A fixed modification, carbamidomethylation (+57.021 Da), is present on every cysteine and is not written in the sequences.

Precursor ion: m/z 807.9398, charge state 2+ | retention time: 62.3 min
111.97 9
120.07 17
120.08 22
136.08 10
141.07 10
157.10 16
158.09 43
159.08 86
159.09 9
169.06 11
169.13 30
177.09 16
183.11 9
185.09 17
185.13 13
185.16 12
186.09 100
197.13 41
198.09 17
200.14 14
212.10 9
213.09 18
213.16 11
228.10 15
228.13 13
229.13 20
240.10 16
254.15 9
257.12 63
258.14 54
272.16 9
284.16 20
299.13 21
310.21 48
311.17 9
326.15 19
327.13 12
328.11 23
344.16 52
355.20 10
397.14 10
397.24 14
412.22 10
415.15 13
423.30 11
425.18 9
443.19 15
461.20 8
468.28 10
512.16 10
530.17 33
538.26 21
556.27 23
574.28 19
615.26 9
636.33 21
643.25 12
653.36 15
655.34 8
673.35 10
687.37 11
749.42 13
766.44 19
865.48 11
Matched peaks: 120.07 y(1) +T, 177.09 y(2) +G, 186.09 b(2) +NA, 257.12 b(3) +A, 344.16 b(4) +S, 653.36 b(7) +PVL, 766.44 b(8) +I, 159.08 y(2)-H2O, 258.14 y(3)-H2O, 687.37 y(8)-H2O, 169.06 b(2)-NH3, 240.10 b(3)-NH3, 326.15 b(4)-H2O, 327.13 b(4)-NH3, 636.33 b(7)-NH3, 749.42 b(8)-NH3, 158.09 a(2), 229.13 a(3), 157.10 VG internal, 169.13 PV-CO internal, 185.09 SP internal, 185.13 AL internal, 185.16 VL-CO internal, 197.13 PV internal, 213.16 VL internal, 254.15 SAL-H2O internal, 272.16 SAL internal, 284.16 SPV internal, 310.21 PVL internal, 355.20 ASPV internal, 397.24 SPVL internal, 423.30 PVLI internal
Ranking:
#1 NAASPVLIGSTGSALVGT, 90%
Mods: none | Calculated mass: 1613.8625 Da | Intensity explained: 66% | Bond coverage: 7 of 17 | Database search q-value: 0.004 | Cleavage: one end was not made by the enzyme | Residues whose order the peaks leave open: N1-A2, P5-L7, G9-V16

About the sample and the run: Organism: Synechococcus elongatus PCC 7942 = FACHB-805. The study examines how thylakoid membranes and photosynthetic complexes are formed in the cyanobacterium Synechococcus elongatus PCC 7942. Thylakoid biogenesis was modulated by light: cultures were grown 14 days under growth light or high light, then the high-light culture was moved to low light for 5 days. Thylakoid membrane proteomes were compared across these stages by label-free quantification. The sample: strain: PCC 7942; material: isolated thylakoid membranes; genotype: wild type; medium: BG11; treatment: growth light (40 µmol photons m-2 s-1); time: 14 days. The peptides come from proteins digested with trypsin. Tandem mass spectra were obtained on Q Exactive.